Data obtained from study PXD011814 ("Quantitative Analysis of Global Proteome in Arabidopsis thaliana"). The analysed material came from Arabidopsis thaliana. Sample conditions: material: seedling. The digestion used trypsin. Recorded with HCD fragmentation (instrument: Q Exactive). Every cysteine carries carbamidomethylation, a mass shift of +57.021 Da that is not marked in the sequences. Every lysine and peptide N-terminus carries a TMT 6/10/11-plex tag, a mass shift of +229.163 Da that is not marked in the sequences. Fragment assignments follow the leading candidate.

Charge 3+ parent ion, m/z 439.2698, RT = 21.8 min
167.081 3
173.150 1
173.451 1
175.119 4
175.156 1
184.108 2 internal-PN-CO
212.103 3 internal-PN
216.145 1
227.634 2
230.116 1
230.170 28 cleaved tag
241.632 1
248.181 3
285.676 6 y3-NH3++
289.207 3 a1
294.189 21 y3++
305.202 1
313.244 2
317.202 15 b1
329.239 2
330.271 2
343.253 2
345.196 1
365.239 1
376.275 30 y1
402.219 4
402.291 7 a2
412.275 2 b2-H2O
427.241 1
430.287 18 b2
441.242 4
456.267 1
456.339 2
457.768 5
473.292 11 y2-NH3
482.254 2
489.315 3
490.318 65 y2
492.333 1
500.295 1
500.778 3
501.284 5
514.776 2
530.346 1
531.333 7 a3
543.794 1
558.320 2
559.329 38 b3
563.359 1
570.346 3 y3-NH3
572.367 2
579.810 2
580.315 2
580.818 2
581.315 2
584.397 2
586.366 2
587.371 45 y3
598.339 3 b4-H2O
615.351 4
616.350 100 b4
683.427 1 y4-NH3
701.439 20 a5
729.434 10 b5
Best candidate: SLEGLPNK
Estimated probability: 0.99
Other candidates: none in contention
PTMs: only the fixed ones | Bond coverage: 7 of 7 | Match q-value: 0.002